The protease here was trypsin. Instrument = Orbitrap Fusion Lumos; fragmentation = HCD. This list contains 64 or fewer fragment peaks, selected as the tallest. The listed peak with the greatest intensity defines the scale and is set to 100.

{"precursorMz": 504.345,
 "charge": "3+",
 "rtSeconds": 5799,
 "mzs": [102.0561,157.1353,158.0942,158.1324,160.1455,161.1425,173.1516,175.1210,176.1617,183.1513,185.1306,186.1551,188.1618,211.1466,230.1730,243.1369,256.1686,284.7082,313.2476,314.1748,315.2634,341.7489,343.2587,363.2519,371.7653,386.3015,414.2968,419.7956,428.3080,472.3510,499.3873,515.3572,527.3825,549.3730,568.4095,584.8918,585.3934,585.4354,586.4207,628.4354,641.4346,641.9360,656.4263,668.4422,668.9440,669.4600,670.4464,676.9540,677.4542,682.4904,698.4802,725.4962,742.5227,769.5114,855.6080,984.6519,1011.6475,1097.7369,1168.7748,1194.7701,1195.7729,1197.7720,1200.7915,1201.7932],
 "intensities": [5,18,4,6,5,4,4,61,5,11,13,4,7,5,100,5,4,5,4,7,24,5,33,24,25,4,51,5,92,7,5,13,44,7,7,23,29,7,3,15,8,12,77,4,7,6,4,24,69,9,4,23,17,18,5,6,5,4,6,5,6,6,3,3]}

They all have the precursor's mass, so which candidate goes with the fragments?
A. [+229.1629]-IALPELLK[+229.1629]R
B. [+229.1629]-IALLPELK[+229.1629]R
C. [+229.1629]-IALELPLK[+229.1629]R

Chosen: C ([+229.1629]-IALELPLK[+229.1629]R). Matching b and y ions: 10 for A, 10 for B and 15 for C.

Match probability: 99%
Identified fragments:
tag ion: 230.17
y5++: 428.31
b4: 656.43
y1: 175.12
b2: 414.30
b3: 527.38
b1: 343.26
y8++ M+1: 585.39
y4++: 371.77
y4-NH3++: 363.25
a1: 315.26
y8++: 584.89
y4-NH3: 725.50
b5: 769.51
int(AL-CO): 157.14
y4: 742.52
a4: 628.44
y2-NH3: 515.36
int(AL): 185.13
int(LP-CO): 183.15
int(PLK[+229.1629]): 568.41
int(ALE): 314.17
y7++: 549.37
y8: 1168.77
y6: 984.65
y5: 855.61
Imm-E: 102.06
a3: 499.39
int(LP): 211.15
y5-NH3++: 419.80
int(LE): 243.14
y1-NH3: 158.09
a2: 386.30
y7: 1097.74